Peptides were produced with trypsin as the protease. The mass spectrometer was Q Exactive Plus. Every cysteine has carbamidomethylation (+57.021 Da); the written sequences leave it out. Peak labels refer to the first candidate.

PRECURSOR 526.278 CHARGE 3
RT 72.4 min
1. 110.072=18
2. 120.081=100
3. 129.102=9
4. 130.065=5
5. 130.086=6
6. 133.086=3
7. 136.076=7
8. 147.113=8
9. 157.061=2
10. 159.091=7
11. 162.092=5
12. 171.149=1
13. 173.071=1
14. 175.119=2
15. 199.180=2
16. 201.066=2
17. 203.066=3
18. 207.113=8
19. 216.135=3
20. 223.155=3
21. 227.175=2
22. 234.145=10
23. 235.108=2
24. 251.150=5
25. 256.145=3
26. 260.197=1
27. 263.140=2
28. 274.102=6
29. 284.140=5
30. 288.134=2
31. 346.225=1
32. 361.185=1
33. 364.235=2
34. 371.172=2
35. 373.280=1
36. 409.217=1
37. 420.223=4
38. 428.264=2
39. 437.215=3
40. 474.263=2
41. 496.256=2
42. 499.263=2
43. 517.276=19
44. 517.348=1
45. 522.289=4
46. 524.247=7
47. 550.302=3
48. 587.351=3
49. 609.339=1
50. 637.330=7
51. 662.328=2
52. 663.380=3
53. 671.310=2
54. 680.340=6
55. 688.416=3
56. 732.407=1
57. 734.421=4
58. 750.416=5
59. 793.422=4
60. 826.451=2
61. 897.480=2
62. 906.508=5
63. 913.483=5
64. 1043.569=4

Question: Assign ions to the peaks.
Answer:
120.081: F immonium
517.276: y4
110.072: H immonium
234.145: y2
129.102: y1-H2O
147.113: y1
207.113: a2
136.076: Y immonium
159.091: W immonium
130.086: y1-NH3
274.102: SDA internal
680.340: y5
284.140: PW internal
251.150: IH internal
906.508: y7
1043.569: y8
793.422: y6
420.223: y3
522.289: y8²⁺
256.145: PW-CO internal
437.215: DAIH internal
216.135: y2-H2O
223.155: IH-CO internal
203.066: SD internal
662.328: y5-H2O
364.235: IHL internal
371.172: PWS internal
235.108: b2
199.180: LI-CO internal
671.310: b6
897.480: b8
227.175: LI internal
499.263: y4-H2O

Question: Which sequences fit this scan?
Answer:
* FSDAIHLIYPWSK	almost certain

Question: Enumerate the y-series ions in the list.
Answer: y1, y2, y3, y4, y5, y6, y7 and y8.

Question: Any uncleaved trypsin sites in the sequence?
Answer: No, none.

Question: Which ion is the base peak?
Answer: m/z 120.081, ion F immonium, the immonium ion of phenylalanine.

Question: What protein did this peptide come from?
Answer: Uncharacterized protein (A0AC11DSX8), residues 62 to 74.